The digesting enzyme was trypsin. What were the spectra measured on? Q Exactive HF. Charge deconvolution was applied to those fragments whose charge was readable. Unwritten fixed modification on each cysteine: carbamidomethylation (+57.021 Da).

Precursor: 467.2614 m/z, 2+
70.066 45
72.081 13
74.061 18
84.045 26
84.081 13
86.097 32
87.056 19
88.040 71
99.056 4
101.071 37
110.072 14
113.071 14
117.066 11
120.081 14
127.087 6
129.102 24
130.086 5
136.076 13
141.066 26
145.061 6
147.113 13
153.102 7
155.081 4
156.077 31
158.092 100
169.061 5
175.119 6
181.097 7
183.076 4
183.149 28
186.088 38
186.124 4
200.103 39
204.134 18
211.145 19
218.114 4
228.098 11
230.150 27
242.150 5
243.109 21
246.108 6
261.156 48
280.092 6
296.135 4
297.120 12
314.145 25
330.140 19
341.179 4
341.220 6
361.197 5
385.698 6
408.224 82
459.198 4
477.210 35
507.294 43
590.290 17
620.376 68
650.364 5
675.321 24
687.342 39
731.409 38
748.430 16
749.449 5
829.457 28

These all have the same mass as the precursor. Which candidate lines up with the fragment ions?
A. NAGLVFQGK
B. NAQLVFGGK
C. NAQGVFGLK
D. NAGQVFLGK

Option B.

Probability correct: 0.99
Fragment assignments: 72.08: imm(V) | 84.05: imm(Q-NH3) | 84.08: imm(K-NH3) | 86.10: imm(L/I) | 87.06: a(1) | 101.07: imm(Q) | 120.08: imm(F) | 129.10: y(1)-H2O | 130.09: y(1)-NH3 | 147.11: y(1) | 158.09: a(2) | 169.06: b(2)-NH3 | 186.09: b(2) | 186.12: y(2)-H2O | 200.10: internal AQ | 204.13: y(2) | 242.15: internal QL | 261.16: y(3) | 296.14: b(3)-H2O | 297.12: b(3)-NH3 | 314.15: b(3) | 341.22: internal QLV | 408.22: y(4) | 507.29: y(5) | 620.38: y(6) | 731.41: y(7)-NH3 | 748.43: y(7)